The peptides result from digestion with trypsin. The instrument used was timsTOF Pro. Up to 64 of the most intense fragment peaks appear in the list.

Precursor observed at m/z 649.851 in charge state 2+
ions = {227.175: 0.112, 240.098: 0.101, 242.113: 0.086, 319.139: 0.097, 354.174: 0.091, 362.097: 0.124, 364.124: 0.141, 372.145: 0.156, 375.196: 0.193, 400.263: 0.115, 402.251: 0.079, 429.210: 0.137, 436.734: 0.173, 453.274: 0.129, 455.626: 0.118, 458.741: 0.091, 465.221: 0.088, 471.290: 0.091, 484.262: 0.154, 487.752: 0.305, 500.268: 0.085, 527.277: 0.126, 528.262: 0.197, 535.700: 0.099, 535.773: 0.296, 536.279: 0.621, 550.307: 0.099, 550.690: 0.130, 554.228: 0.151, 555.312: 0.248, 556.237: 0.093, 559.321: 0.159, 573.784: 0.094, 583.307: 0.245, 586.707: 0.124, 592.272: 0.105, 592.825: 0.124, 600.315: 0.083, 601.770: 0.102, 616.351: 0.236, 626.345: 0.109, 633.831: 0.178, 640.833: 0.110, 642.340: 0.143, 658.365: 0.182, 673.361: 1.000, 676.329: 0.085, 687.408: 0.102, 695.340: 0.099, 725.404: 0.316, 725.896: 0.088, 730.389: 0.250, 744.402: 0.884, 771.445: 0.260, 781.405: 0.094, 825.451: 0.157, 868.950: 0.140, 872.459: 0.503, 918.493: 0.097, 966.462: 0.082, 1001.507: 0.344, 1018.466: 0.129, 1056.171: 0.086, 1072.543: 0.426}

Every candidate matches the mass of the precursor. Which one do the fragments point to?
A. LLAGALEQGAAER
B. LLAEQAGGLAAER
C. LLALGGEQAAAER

Selected: B, LLAEQAGGLAAER. How many b and y ions match? 4 for A, 12 for B and 4 for C.

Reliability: 0.90
What each peak is: 227.175 = b2, 375.196 = y3, 429.210 = y4-NH3, 436.734 = y9^2, 528.262 = y11-NH3^2, 555.312 = b5, 559.321 = y5, 616.351 = y6, 626.345 = b6, 673.361 = y7, 744.402 = y8, 872.459 = y9, 1001.507 = y10, 1072.543 = y11